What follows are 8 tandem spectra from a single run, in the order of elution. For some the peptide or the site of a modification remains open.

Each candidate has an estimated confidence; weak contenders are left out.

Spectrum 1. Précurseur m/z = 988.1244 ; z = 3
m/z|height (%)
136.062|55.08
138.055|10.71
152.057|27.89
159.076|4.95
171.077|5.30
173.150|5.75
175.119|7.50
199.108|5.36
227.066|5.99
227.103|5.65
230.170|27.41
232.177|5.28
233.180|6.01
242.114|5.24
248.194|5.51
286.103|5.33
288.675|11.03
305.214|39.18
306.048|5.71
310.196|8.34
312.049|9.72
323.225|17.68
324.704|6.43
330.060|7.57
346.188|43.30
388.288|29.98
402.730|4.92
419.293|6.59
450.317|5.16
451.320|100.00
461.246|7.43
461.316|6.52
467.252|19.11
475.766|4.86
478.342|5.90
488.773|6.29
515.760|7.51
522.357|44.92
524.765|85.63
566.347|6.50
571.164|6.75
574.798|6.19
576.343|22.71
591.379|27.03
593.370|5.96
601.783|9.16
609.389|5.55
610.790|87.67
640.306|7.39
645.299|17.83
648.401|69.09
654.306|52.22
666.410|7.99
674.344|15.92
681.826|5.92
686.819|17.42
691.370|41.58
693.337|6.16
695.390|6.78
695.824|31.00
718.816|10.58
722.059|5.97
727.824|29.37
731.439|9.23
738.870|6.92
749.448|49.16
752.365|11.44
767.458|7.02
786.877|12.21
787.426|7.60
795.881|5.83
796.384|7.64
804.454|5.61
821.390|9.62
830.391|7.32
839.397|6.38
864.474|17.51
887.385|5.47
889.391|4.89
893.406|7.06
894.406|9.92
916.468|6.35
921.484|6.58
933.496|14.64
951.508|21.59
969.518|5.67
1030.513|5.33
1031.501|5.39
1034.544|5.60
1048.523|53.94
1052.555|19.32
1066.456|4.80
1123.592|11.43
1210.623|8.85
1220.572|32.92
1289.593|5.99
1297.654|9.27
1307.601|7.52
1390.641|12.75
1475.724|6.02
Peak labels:
ion	m/z
y1 +K[TMTpro]	451.320
y2 +A	522.357
b1 +[TMTpro]-R	461.316
b2 +D	576.343
b2++	288.675
b3 +D	691.370
b3++	346.188
b4 +I	804.454
b4++	402.730
b5 +E	933.496
b5++	467.252
b6 +D	1048.523
b6++	524.765
b8 +GD	1220.572
b8++	610.790
b9 +S	1307.601
b9++	654.306
b10++ +M[Oxidation]	727.824
y3-H3PO4	591.379
y4-H3PO4	648.401
y4-H3PO4++	324.704
y5-H3PO4	749.448
y5-NH3	830.391
y6-H3PO4	864.474
y7-H3PO4	951.508
y8-H3PO4	1052.555
y9-H3PO4	1123.592
y10-H3PO4	1210.623
y11-H3PO4	1297.654
b3-NH3	674.344
b4-NH3	787.426
b5-NH3	916.468
b6-H2O	1030.513
b6-NH3	1031.501
b6-H2O++	515.760
b8-H2O++	601.783
b9-H2O	1289.593
b9-H2O++	645.299
b10-CH4SO	1390.641
b10-H2O++	718.816
int SA	159.076
whole tag	305.214
Possible identities:
- [TMTpro]-RDDIEDGDSM[Oxidation]ISSATSDTGS[Phospho]AK[TMTpro] (possible)
- [TMTpro]-RDDIEDGDSM[Oxidation]ISSATSDT[Phospho]GSAK[TMTpro] (unlikely)
- [TMTpro]-RDDIEDGDSM[Oxidation]ISSATS[Phospho]DTGSAK[TMTpro] (unlikely)
- [TMTpro]-RDDIEDGDSM[Oxidation]ISSAT[Phospho]SDTGSAK[TMTpro] (unlikely)
The fragments leave the site open.

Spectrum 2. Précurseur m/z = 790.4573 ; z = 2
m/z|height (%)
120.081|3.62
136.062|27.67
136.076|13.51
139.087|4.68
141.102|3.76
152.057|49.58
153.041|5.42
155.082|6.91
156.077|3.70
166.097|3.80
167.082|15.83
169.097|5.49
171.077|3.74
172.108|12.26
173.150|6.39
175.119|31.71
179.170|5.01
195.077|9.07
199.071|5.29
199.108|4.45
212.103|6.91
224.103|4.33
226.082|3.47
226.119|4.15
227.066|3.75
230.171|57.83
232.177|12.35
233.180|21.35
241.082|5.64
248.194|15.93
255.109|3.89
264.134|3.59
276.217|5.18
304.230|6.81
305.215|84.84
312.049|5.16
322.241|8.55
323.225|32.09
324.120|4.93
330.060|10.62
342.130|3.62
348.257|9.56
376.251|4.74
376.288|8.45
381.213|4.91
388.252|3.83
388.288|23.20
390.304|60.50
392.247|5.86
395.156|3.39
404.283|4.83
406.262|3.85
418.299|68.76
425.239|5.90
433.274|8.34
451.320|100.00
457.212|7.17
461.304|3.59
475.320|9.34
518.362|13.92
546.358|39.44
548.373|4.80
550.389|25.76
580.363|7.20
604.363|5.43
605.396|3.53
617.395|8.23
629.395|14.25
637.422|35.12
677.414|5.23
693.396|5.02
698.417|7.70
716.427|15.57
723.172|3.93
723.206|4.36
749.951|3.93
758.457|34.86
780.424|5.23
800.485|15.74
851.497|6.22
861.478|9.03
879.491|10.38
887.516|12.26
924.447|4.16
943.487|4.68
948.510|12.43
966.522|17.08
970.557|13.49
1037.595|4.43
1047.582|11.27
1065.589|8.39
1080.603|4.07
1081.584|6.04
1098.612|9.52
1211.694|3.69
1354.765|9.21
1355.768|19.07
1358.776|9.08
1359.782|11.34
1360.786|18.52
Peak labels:
ion	m/z
y1 +K[TMTpro]	451.320
y2 +V	550.389
y3 +S	637.422
y4 +Y	800.485
y5 +S	887.516
b1 +[TMTpro]-I	418.299
b2 +Q	546.358
b3 +M[Oxidation]	693.396
b4 +S	780.424
b5 +Y	943.487
y6-CH4SO	970.557
y7-CH4SO	1098.612
b3-CH4SO	629.395
b4-CH4SO	716.427
b5-CH4SO	879.491
b6-CH4SO	966.522
b7-CH4SO	1065.589
a1	390.304
a2	518.362
parent-CH4SO++	758.457
immonium Y	136.076
whole tag	305.215
Possible identities:
- [TMTpro]-IQM[Oxidation]SYSVK[TMTpro] (confident)
Error: +4.0 ppm
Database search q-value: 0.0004
Residues whose order the peaks leave open: none

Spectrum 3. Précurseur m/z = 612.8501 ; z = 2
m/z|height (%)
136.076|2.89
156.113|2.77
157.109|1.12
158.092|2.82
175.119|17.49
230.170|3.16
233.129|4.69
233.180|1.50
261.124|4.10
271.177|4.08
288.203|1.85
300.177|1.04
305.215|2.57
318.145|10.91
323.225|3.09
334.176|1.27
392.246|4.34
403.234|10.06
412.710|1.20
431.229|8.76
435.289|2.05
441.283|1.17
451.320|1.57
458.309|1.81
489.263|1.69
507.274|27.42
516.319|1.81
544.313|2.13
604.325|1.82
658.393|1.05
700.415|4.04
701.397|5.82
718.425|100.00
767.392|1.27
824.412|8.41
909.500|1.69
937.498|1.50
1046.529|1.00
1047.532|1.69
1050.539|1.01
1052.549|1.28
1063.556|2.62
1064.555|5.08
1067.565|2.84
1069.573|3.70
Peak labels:
ion	m/z
y1 +R	175.119
y2 +I	288.203
y4 +GI	458.309
y6 +PY	718.425
b1 +[TMTpro]-S	392.246
b2 +D	507.274
b3 +P	604.325
b4 +Y	767.392
b5 +G	824.412
b6 +I	937.498
y1-H2O	157.109
y1-NH3	158.092
y2-NH3	271.177
y4-NH3	441.283
y6-NH3	701.397
b2-H2O	489.263
a6	909.500
int PY-CO	233.129
int PY	261.124
int PYG	318.145
int YGI	334.176
int PYGI	431.229
int PYGII	544.313
immonium Y	136.076
whole tag	305.215
Possible identities:
- [TMTpro]-SDPYGIIR (confident)
Error: +1.8 ppm
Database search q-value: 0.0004
Residues whose order the peaks leave open: none

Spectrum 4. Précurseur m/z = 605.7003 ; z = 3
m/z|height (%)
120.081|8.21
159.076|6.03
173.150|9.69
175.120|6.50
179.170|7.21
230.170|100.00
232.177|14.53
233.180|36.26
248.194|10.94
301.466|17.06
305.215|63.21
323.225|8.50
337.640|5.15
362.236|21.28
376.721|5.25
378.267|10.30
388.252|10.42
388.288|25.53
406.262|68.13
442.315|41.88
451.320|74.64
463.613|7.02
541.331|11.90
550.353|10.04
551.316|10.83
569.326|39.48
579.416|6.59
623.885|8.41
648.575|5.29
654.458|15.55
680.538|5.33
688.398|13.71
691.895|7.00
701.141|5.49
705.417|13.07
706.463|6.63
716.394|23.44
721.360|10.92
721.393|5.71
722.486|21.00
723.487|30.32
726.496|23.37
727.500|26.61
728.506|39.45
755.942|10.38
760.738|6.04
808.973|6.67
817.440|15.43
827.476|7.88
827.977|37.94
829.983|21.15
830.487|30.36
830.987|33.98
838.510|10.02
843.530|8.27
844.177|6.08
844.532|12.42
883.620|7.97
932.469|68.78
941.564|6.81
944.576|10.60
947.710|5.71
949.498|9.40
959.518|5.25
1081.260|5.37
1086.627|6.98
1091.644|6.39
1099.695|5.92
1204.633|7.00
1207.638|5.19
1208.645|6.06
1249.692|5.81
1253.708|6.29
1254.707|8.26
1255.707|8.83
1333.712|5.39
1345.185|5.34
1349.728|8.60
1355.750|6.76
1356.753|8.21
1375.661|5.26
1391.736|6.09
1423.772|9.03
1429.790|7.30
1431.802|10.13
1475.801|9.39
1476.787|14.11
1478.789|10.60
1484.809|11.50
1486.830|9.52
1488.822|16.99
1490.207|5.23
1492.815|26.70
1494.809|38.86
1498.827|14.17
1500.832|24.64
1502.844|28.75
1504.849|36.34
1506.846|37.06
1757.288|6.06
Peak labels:
ion	m/z
y1 +K[TMTpro]	451.320
y2 +K[TMTpro]	883.620
y2++	442.315
y4 +TD	1099.695
y4++	550.353
y5++ +F	623.885
y6++ +Y	705.417
b1 +[TMTpro]-T	406.262
b2 +Y	569.326
b3 +F	716.394
b4 +T	817.440
b5 +D	932.469
b2-H2O	551.316
a1	378.267
a2	541.331
a3	688.398
immonium F	120.081
whole tag	305.215
Possible identities:
- [TMTpro]-TYFTDK[TMTpro]K[TMTpro] (confident)
Error: +1.7 ppm
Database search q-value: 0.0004
Residues whose order the peaks leave open: none

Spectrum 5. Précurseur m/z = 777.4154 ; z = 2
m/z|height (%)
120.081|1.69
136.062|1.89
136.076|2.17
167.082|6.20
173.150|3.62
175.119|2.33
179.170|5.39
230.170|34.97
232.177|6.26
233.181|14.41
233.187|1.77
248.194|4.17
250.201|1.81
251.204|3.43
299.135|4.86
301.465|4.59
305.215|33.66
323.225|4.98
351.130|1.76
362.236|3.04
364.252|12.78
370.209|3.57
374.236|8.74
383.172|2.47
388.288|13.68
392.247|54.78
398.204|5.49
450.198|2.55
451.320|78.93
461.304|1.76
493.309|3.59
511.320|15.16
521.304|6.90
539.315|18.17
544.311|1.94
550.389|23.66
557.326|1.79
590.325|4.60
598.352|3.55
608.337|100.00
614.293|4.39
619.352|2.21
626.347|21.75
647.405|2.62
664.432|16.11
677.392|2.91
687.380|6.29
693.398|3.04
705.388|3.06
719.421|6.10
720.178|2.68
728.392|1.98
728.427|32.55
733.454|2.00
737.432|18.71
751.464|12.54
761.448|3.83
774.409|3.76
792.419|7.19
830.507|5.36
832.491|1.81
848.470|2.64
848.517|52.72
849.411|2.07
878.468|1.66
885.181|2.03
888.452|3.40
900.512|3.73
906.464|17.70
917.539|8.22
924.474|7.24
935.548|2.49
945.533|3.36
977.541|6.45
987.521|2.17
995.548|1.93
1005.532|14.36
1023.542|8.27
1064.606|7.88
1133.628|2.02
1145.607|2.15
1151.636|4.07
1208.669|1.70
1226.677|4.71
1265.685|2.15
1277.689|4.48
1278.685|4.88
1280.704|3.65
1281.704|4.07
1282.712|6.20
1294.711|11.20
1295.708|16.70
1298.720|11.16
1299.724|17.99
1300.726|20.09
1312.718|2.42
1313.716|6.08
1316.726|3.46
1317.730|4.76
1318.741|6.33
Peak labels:
ion	m/z
y1 +K[TMTpro]	451.320
y2 +V	550.389
y3 +N	664.432
y4 +S	751.464
y5 +P	848.517
b1 +[TMTpro]-S	392.247
b2 +F	539.315
y3-NH3	647.405
y4-H2O	733.454
y5-H2O	830.507
y6-H3PO4	917.539
y7-H3PO4	1064.606
b2-H2O	521.304
b3-H3PO4	608.337
b4-H3PO4	705.388
b5-H3PO4	792.419
b6-H3PO4	906.464
b7-H3PO4	1005.532
a1	364.252
a2	511.320
parent-H3PO4++	728.427
int PSN	299.135
int PSNV	398.204
immonium F	120.081
whole tag	305.215
Possible identities:
- [TMTpro]-SFS[Phospho]PSNVK[TMTpro] (confident)
Error: +1.0 ppm
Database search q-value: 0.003
Residues whose order the peaks leave open: none

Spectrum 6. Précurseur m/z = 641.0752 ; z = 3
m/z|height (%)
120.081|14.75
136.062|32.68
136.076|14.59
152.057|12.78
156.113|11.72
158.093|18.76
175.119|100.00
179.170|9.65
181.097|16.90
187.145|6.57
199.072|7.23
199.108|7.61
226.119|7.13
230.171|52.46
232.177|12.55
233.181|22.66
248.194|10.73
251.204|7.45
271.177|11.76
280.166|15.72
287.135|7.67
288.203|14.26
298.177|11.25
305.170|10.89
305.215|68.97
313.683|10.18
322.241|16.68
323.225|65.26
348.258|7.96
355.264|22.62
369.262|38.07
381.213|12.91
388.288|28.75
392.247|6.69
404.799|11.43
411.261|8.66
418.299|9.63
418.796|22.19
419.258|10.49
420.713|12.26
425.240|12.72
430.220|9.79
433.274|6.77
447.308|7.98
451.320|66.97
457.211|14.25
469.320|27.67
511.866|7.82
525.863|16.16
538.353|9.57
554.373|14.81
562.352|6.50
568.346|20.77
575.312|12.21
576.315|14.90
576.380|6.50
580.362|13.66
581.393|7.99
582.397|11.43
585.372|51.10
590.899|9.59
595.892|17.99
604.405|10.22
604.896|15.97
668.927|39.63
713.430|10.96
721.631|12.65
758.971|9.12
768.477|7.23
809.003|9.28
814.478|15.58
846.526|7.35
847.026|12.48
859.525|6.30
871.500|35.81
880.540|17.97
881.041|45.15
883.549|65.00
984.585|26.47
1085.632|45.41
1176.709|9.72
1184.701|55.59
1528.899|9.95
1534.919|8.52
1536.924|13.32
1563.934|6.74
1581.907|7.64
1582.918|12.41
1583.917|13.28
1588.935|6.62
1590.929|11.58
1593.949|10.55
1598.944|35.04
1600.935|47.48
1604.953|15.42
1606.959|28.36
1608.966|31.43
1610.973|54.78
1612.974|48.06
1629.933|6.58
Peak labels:
ion	m/z
y1 +R	175.119
y2 +L	288.203
y5 +PTV	585.372
y6 +Q	713.430
y7 +T	814.478
y8 +G	871.500
y9 +L	984.585
y10 +T	1085.632
y11 +V	1184.701
b1++ +[TMTpro]-K[TMTpro]	369.262
b2++ +V	418.796
b3++ +T	469.320
b4++ +L	525.863
b5++ +G	554.373
b6++ +T	604.896
b7++ +Q	668.927
y1-NH3	158.093
y2-NH3	271.177
y5-NH3	568.346
b6-H2O++	595.892
b9-H2O++	758.971
b10-NH3++	809.003
int PTV-H2O	280.166
int GTQ	287.135
int PTV	298.177
int PTVL	411.261
whole tag	305.215
Possible identities:
- [TMTpro]-K[TMTpro]VTLGTQPTVLR (confident)
Error: +1.1 ppm
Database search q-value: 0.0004
Residues whose order the peaks leave open: P8-V10

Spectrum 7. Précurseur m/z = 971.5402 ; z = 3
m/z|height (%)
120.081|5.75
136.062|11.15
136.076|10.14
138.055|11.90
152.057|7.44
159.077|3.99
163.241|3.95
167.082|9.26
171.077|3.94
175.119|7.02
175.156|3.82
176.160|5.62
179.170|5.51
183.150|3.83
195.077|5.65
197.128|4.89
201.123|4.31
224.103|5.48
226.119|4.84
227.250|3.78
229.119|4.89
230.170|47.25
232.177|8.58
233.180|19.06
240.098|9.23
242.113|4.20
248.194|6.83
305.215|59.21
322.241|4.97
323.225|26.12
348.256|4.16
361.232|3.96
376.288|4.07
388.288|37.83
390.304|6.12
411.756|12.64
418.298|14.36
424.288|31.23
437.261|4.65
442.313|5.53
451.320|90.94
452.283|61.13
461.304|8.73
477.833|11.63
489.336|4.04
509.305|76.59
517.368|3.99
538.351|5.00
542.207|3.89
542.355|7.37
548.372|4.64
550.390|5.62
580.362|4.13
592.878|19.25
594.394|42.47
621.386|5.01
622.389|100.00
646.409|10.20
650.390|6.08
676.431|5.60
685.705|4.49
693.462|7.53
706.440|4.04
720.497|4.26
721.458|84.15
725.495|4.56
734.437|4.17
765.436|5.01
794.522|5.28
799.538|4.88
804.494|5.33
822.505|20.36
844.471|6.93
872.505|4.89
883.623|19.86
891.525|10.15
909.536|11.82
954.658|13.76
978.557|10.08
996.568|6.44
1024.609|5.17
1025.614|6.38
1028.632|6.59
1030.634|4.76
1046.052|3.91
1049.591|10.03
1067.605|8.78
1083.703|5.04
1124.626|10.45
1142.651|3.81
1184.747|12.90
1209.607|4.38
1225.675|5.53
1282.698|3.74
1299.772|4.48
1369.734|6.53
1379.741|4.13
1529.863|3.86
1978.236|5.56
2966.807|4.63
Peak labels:
ion	m/z
y1 +K[TMTpro]	451.320
y2 +K[TMTpro]	883.623
y2++	442.313
y3 +A	954.658
y3++	477.833
y4 +E	1083.703
y4++	542.355
y5 +T	1184.747
y5++	592.878
y6 +D	1299.772
y6++	650.390
y8 +TE	1529.863
y8++	765.436
y10++ +GT	844.471
y15++	1046.052
b1 +[TMTpro]-F	452.283
b2 +G	509.305
b3 +I	622.389
b4 +V	721.458
b5 +T	822.505
b6 +S	909.536
b7 +S	996.568
b8 +A	1067.605
b9 +G	1124.626
b10 +T	1225.675
b11 +G	1282.698
b5-H2O	804.494
b6-H2O	891.525
b7-H2O	978.557
b8-H2O	1049.591
a1	424.288
a3	594.394
a4	693.462
int SA	159.077
int VT	201.123
int TEAK[TMTpro]	734.437
immonium F	120.081
whole tag	305.215
Possible identities:
- [TMTpro]-FGIVTSSAGTGTTEDTEAK[TMTpro]K[TMTpro] (confident)
Error: +0.9 ppm
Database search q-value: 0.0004
Residues whose order the peaks leave open: T13-E14

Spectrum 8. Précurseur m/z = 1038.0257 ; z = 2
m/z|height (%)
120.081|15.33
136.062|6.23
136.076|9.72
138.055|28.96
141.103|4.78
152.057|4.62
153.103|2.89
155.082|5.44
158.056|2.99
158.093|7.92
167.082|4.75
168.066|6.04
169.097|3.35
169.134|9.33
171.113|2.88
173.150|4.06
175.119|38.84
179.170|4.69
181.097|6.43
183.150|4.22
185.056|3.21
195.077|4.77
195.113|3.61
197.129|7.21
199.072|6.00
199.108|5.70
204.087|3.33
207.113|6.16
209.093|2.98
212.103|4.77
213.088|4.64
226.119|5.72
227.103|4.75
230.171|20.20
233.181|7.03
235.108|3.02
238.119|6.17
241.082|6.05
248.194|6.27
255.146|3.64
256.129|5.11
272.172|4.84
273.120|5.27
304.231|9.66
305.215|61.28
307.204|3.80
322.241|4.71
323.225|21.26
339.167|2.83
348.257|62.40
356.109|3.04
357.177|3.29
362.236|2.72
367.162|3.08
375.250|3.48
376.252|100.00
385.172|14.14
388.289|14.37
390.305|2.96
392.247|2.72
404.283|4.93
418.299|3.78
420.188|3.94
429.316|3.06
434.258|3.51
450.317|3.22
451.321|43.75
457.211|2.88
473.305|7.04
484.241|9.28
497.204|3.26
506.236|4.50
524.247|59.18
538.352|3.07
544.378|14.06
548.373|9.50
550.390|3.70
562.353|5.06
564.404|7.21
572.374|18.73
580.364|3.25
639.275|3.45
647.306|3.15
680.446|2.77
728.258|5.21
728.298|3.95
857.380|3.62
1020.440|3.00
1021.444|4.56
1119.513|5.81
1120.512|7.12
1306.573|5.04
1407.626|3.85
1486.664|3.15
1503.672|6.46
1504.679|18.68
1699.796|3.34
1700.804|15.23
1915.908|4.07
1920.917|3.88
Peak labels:
ion	m/z
y1 +R	175.119
y4 +SFD	524.247
y5 +D	639.275
y7 +FA	857.380
y8 +Y	1020.440
y9 +V	1119.513
y13	1503.672
y15 +PV	1699.796
b1 +[TMTpro]-A	376.252
b2 +P	473.305
b3 +V	572.374
y1-NH3	158.093
y2-NH3	273.120
y3-NH3	420.188
y4-H2O	506.236
y13-NH3	1486.664
a1	348.257
a3	544.378
int PTG-H2O	238.119
int PTG	256.129
int PTGE	385.172
int PTGEV	484.241
int YFAD	497.204
int PTGEVY	647.306
immonium F	120.081
immonium Y	136.076
whole tag	305.215
y9 13C	1120.512
Possible identities:
- [TMTpro]-APVPTGEVYFADSFDR (confident)
Error: +1.8 ppm
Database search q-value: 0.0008
Residues whose order the peaks leave open: P4-E7, F10-A11, S13-D15

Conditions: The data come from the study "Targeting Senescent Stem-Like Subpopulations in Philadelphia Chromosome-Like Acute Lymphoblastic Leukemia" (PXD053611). Material from Mus musculus was analysed. Proteolysis was carried out with trypsin. Spectra from Q Exactive HF, fragmentation method HCD.